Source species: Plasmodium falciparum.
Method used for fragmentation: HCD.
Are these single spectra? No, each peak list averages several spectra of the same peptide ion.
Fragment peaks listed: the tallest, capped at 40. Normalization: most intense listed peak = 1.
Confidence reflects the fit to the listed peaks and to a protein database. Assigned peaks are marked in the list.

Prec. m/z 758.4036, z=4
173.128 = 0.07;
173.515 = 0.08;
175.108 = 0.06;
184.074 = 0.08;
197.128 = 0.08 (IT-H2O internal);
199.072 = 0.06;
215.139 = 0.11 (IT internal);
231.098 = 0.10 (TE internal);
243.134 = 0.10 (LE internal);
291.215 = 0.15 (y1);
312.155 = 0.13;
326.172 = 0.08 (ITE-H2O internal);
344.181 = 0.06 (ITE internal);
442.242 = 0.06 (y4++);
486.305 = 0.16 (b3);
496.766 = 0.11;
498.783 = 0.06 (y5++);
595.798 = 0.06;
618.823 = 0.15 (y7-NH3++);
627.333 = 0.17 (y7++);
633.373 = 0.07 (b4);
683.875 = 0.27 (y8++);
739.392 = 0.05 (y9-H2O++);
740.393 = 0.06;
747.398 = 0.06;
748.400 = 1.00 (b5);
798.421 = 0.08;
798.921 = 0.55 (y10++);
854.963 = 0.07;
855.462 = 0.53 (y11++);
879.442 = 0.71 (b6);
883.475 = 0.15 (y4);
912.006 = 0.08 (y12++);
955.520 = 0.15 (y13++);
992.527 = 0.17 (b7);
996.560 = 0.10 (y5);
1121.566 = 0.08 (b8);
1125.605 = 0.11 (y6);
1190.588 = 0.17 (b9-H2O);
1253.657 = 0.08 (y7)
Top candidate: [+144.1021]-LIDFDMLESIITEIQELC[+57.0215]C[+57.0215]K[+144.1021]K[+144.1021]
Estimated confidence: confident
Calculated mass: 3029.5853 Da; Backbone bonds with an ion: 15 of 20